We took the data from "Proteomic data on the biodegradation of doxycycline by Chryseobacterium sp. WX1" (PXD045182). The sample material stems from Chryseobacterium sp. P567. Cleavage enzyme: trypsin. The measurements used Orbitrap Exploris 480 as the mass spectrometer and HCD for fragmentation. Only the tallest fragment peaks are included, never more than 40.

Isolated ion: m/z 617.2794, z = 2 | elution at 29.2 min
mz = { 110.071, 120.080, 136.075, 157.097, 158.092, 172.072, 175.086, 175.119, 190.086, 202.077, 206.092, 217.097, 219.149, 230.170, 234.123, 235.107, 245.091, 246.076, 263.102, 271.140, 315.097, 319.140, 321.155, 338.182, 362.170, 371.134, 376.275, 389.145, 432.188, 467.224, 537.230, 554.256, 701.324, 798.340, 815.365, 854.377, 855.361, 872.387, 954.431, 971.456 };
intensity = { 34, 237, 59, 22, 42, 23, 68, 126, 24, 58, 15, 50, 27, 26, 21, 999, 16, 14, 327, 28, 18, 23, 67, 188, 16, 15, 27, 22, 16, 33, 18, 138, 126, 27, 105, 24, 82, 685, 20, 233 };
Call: DFVGNFSEYR
Estimated probability: 0.99
Also possible: none
Precursor error: -1.6 ppm; Intensity explained: 89%; Order not fixed by the main ion series: D1-F2
Matched peaks: 120.080 = imm(F); 136.075 = imm(Y); 157.097 = int VG; 158.092 = y_1-NH3; 172.072 = int GN; 175.119 = y_1; 235.107 = a_2; 245.091 = b_2-H2O; 263.102 = b_2; 271.140 = int VGN; 319.140 = int GNF; 321.155 = y_2-NH3; 338.182 = y_2; 362.170 = b_3; 467.224 = y_3; 537.230 = y_4-NH3; 554.256 = y_4; 701.324 = y_5; 798.340 = y_6-NH3; 815.365 = y_6; 854.377 = y_7-H2O; 855.361 = y_7-NH3; 872.387 = y_7; 954.431 = y_8-NH3; 971.456 = y_8